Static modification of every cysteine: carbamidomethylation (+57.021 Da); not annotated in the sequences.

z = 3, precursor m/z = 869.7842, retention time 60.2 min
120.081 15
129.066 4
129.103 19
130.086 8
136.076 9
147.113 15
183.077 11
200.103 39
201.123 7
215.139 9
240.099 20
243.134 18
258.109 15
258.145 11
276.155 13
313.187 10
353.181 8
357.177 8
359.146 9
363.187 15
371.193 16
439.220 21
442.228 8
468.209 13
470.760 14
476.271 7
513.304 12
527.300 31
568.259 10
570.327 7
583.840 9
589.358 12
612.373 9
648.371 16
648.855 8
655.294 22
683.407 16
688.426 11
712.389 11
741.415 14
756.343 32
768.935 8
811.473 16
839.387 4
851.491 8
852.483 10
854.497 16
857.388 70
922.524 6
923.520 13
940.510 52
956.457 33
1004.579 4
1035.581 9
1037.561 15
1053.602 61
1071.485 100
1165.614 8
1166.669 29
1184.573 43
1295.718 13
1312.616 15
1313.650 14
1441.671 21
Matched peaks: 147.113 [y1+ +K], 276.155 [y2+ +E], 439.220 [y3+ +Y], 568.259 [y4+ +E], 655.294 [y5+ +S], 756.343 [y6+ +T], 857.388 [y7+ +T], 956.457 [y8+ +V], 1071.485 [y9+ +D], 1184.573 [y10+ +L], 1312.616 [y11+ +Q], 1441.671 [y12+ +E], 570.327 [b4+], 683.407 [b5+ +I], 811.473 [b6+ +Q], 940.510 [b7+ +E], 470.760 [b7++], 1053.602 [b8+ +I], 527.300 [b8++], 1166.669 [b9+ +I], 583.840 [b9++], 1295.718 [b10+ +E], 648.371 [b10++], 712.389 [b11++ +Q], 768.935 [b12++ +L], 130.086 [y1-NH3+], 839.387 [y7-H2O+], 922.524 [b7-H2O+], 1035.581 [b8-H2O+], 129.103 [a1+], 258.145 [a2+], 201.123 [int(VT)], 215.139 [int(EI-CO)], 240.099 [int(QE-H2O)], 243.134 [int(EI)], 258.109 [int(QE)], 353.181 [int(IQE-H2O)], 357.177 [int(QLD)], 371.193 [int(IQE)], 136.076 [immonium Y]
Proposed sequence: [+43.0058]-IEKRIQEIIEQLDVTTSEYEK [85%]; something unlisted [15%]
Modified residues: carbamylation on the N-terminus
Bonds covered: 17 of 20
Residues the ladder does not order: I1-R4

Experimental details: This sample is of Homo sapiens origin. Acquired with HCD fragmentation.